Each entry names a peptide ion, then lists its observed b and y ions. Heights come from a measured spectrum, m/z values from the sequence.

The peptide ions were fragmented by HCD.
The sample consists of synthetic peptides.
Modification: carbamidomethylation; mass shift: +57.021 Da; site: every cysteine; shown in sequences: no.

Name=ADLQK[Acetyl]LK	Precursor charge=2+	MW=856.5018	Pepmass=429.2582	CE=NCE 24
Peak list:
147.113 <190> [y1]
187.071 <450> [b2]
260.197 <140> [y2]
279.684 <10> [y4++]
300.155 <100> [b3]
336.226 <570> [y5++]
393.740 <50> [y6++]
428.214 <30> [b4]
430.302 <610> [y3]
558.361 <790> [y4]
598.320 <60> [b5]
671.445 <1000> [y5]
711.404 <30> [b6]
786.472 <420> [y6]

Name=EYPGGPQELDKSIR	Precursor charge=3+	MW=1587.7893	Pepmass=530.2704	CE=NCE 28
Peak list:
175.119 <18> [y1]
293.113 <53> [b2]
375.235 <18> [y3]
503.330 <35> [y4]
543.301 <70> [y9++]
571.812 <123> [y10++]
600.323 <351> [y11++]
618.357 <35> [y5]
648.849 <1000> [y12++]

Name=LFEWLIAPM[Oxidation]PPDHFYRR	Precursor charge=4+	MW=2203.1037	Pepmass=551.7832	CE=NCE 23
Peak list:
261.160 <90> [b2]
363.186 <20> [y8+++]
389.709 <60> [y5++]
390.202 <70> [b3]
412.198 <10> [y9+++]
444.549 <1000> [y10+++]
468.228 <210> [y11+++]
505.922 <20> [y12+++]
543.617 <20> [y13+++]
544.275 <350> [y8++]
576.282 <70> [b4]
605.643 <20> [y14+++]
617.793 <50> [y9++]
666.319 <840> [y10++]
689.366 <240> [b5]
701.838 <310> [y11++]
758.380 <160> [y12++]
778.411 <20> [y5]
802.450 <130> [b6]
814.922 <50> [y13++]
873.487 <60> [b7]

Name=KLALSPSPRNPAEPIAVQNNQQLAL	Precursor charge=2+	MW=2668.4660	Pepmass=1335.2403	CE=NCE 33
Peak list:
132.102 <42> [y1]
203.139 <125> [y2]
242.186 <104> [b2]
313.223 <292> [b3]
316.223 <42> [y3]
426.307 <594> [b4]
444.282 <219> [y4]
513.340 <1000> [b5]
572.340 <156> [y5]
610.392 <83> [b6]
681.380 <125> [b13++]
686.383 <94> [y6]
697.424 <438> [b7]
729.907 <62> [b14++]
786.449 <94> [b15++]
800.426 <83> [y7]
821.967 <396> [b16++]
871.502 <333> [b17++]
928.485 <260> [y8]
935.531 <208> [b18++]
987.032 <52> [y18++]
992.552 <271> [b19++]
1027.553 <104> [y9]
1049.574 <448> [b20++]
1064.621 <688> [b10]
1079.074 <156> [y20++]
1098.590 <73> [y10]
1113.603 <656> [b21++]
1177.632 <812> [b22++]
1179.132 <52> [y22++]
1211.674 <156> [y11]
1232.711 <292> [b12]
1234.174 <531> [b23++]
1269.693 <427> [b24++]
1308.727 <229> [y12]
1361.754 <792> [b13]

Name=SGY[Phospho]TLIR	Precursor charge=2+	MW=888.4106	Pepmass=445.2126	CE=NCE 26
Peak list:
145.061 <440> [b2]
175.119 <490> [y1]
288.203 <400> [y2]
388.090 <400> [b3]
401.287 <350> [y3]
401.697 <710> [y6++]
489.138 <150> [b4]
502.335 <920> [y4]
602.222 <100> [b5]
715.306 <20> [b6]
745.364 <1000> [y5]
802.386 <560> [y6]